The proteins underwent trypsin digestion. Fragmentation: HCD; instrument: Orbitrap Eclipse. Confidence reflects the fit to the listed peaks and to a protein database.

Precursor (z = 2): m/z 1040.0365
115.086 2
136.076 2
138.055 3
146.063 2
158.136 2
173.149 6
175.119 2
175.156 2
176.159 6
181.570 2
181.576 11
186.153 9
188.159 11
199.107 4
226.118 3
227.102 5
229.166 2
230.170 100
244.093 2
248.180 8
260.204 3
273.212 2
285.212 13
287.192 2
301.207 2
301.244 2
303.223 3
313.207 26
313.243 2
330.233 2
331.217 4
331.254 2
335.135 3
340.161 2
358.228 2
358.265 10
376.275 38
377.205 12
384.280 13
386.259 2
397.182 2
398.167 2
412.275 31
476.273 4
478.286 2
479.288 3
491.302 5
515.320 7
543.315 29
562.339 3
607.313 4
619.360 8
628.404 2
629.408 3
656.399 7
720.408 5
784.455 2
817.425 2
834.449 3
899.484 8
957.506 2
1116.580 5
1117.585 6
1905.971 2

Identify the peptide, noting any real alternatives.
1. [+229.1629]-M[+15.9949]VMIQDGPQNTGADK[+229.1629], high, 99%

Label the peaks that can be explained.
230.170 is whole tag; 376.275 is y1; 412.275 is b2-CH4SO; 543.315 is b3-CH4SO; 377.205 is b1; 358.265 is y1-H2O; 619.360 is y4; 899.484 is b6-CH4SO; 656.399 is b4-CH4SO; 1117.585 is y9+i; 491.302 is y2; 1116.580 is y9; 607.313 is b3; 476.273 is b2; 834.449 is y6; 562.339 is y3; 784.455 is b5-CH4SO; 817.425 is y6-NH3